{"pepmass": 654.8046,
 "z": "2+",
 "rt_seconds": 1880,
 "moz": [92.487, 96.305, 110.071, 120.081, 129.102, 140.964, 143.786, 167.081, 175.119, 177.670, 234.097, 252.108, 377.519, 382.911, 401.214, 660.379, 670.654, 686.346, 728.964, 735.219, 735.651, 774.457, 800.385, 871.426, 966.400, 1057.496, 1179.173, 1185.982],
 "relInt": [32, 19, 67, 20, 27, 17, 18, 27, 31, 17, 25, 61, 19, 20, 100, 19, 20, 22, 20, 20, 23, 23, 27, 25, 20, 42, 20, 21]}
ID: GGHWANAVDPER
Reliability: 0.99
PTMs: none; Elemental formula: C56H81N19O18; Calculated mass: 1307.6007 Da; Share of listed intensity explained: 50%; Protein match: Zgc:162297 (zgc:162297, A0A671U2T2); Residues whose order the peaks leave open: G1-H3, A7-D9, P10-E11
Identified fragments: 110.071 imm(H), 175.119 y1+, 234.097 b3-H2O+, 252.108 b3+, 401.214 y3+, 686.346 y6+, 800.385 y7+, 871.426 y8+, 1057.496 y9+

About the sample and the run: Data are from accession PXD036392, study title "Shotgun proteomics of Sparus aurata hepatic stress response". Sample: Sparus aurata. The proteins had been digested by trypsin. Acquisition was done on Q Exactive.